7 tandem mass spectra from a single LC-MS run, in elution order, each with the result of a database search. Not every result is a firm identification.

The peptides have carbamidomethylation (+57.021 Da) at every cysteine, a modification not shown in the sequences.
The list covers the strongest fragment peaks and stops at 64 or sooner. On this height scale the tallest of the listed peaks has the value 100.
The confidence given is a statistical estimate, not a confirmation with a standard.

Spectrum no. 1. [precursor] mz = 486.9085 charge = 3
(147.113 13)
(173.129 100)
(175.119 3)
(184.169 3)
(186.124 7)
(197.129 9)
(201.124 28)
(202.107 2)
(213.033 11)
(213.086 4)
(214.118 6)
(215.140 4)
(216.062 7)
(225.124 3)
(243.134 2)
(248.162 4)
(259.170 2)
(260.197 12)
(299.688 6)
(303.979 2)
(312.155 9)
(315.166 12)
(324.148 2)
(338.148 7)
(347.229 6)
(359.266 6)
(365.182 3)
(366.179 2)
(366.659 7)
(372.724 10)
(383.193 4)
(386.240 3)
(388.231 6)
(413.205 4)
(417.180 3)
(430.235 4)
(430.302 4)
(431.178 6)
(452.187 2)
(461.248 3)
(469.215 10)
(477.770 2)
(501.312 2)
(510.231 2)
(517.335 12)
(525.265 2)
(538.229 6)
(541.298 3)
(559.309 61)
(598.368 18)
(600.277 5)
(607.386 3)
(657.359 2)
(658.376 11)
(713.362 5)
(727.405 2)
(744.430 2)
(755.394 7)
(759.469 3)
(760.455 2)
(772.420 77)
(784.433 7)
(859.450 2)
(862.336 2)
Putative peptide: QT[Dehydrated]YYHGEPINVR
Match probability: 0.30
Not ruled out: something else (0.70)
Measured neutral mass: 1457.704 Da
Fragment assignments: 175.119 (y1) | 299.688 (y5(2+)) | 338.148 (b5(2+)) | 366.659 (b6(2+)) | 388.231 (y3) | 431.178 (b7(2+)) | 461.248 (y8(2+)) | 501.312 (y4) | 538.229 (b4) | 598.368 (y5) | 727.405 (y6) | 784.433 (y7)

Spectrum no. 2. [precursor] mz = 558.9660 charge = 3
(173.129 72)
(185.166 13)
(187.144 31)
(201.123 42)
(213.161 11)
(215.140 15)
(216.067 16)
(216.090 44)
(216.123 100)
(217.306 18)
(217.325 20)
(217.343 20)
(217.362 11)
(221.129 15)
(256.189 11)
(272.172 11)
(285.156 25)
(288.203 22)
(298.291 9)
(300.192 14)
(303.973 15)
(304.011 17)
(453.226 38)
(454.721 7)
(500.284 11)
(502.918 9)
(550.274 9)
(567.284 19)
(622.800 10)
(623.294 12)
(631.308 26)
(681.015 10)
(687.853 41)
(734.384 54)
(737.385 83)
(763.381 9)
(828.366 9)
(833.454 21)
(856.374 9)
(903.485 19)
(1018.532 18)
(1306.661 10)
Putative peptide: TVVLQIDGLDDSSRR isolated at M+1
Match probability: 0.90
Elemental formula: C69H120N22O26
Calculated mass: 1672.8744 Da
Matched intensity: 35%
Backbone bonds with an ion: 5 of 14
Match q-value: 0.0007
Measured neutral mass: 1673.876 Da (M+1 peak)
Order not fixed by the main ion series: T1-V2, I6-D7, G8-R15
Fragment assignments: 173.129 (a2) | 201.123 (b2) | 300.192 (b3) | 453.226 (y8(2+)) | 567.284 (y10(2+)) | 622.800 (y11-17(2+)) | 631.308 (y11(2+)) | 687.853 (y12(2+)) | 737.385 (y13(2+))

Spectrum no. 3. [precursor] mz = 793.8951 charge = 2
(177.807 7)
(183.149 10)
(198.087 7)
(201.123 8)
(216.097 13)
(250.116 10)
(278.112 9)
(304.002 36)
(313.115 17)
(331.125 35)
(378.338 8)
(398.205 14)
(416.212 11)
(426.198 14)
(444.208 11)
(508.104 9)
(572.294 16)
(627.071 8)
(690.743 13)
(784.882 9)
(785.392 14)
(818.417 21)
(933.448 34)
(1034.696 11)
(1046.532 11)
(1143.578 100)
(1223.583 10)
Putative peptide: QSDIPIN[Deamidated]GWAIESR
Match probability: 0.90
Elemental formula: C69H107N19O24
Calculated mass: 1585.7736 Da
Matched intensity: 64%
Backbone bonds with an ion: 6 of 13
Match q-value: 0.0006
Measured neutral mass: 1585.776 Da
Order not fixed by the main ion series: Q1-S2, G8-R14
Fragment assignments: 198.087 (b2-18) | 216.097 (b2) | 313.115 (b3-18) | 331.125 (b3) | 416.212 (a4) | 426.198 (b4-18) | 444.208 (b4) | 572.294 (y10(2+)) | 784.882 (precursor-18(2+)) | 818.417 (y7) | 933.448 (y8) | 1046.532 (y9) | 1143.578 (y10)

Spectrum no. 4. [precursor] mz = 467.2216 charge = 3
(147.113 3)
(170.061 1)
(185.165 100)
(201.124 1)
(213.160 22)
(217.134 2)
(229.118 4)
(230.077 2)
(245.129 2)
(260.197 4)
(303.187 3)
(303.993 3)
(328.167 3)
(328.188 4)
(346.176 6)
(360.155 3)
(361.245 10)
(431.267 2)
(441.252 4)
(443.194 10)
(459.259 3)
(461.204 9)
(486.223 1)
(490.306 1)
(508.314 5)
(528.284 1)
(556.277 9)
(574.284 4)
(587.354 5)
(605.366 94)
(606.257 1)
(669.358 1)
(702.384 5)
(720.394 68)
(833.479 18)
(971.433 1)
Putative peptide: DNVVSYFHFDR isolated at M+1
Match probability: 0.20
Not ruled out: SDM[Oxidation]DTLVTMELK isolated at M+1 (0.10); something else (0.70)
Measured neutral mass: 1398.643 Da (M+1 peak)
Fragment assignments for the leading candidate: 230.077 (b2) | 461.204 (precursor-17(3+)) | 486.223 (y7(2+)) | 574.284 (y4) | 971.433 (y7)

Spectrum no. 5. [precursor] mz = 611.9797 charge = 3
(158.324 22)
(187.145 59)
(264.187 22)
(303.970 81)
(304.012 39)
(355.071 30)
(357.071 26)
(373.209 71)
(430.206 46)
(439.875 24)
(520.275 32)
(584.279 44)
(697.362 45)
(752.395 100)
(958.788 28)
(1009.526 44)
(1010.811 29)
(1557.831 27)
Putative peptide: RSADPGLEVM[Oxidation]QLFPEK isolated at M+1
Match probability: 0.90
Elemental formula: C80H129N21O26S
Calculated mass: 1831.9138 Da
Matched intensity: 31%
Backbone bonds with an ion: 5 of 15
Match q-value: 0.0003
Measured neutral mass: 1832.917 Da (M+1 peak)
Order not fixed by the main ion series: R1-D4, P5-G6, E8-L12, P14-K16
Fragment assignments: 373.209 (y3) | 430.206 (b4) | 520.275 (y4) | 584.279 (b6) | 697.362 (b7)

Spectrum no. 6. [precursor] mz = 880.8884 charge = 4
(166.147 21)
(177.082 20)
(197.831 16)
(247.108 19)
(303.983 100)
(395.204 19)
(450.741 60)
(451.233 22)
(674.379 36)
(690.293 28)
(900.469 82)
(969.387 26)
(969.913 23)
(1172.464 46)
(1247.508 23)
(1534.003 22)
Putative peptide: WFSNNHGPGMHM[Oxidation]NWPQFEEYNPEATNAVAK isolated at M+1
Match probability: 0.30
Not ruled out: WFSNNHGPGM[Oxidation]HMNWPQFEEYNPEATNAVAK isolated at M+1 (0.30); something else (0.40)
Measured neutral mass: 3519.524 Da (M+1 peak)
Fragment assignments for the leading candidate: 450.741 (y9(2+)) | 674.379 (y7) | 900.469 (y9) | 969.387 (b16(2+)) | 1247.508 (b11-18)

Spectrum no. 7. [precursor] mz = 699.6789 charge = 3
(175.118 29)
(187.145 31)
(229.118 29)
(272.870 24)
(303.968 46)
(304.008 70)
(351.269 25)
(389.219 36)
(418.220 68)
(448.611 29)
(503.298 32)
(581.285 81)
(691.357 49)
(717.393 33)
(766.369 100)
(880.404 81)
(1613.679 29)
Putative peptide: QFLLTNLEEQNGQYGWR isolated at M+1
Match probability: 0.90
Elemental formula: C94H138N26O29
Calculated mass: 2095.0123 Da
Matched intensity: 54%
Backbone bonds with an ion: 7 of 16
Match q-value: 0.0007
Measured neutral mass: 2096.015 Da (M+1 peak)
Order not fixed by the main ion series: Q1-L3, L4-N6, L7-Q10, G12-Q13, G15-W16
Fragment assignments: 175.118 (y1) | 389.219 (b3) | 418.220 (y3) | 581.285 (y4) | 717.393 (b6) | 766.369 (y6) | 880.404 (y7)

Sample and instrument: The sample under study is from Danio rerio. The sample: material: photoreceptor outer segments (retina); genotype: bbs1 knockout; time: adult, 5 months; extract: sucrose gradient enriched outer segments. Proteolytic enzyme: trypsin. MS/MS on Q Exactive HF, fragmentation by HCD.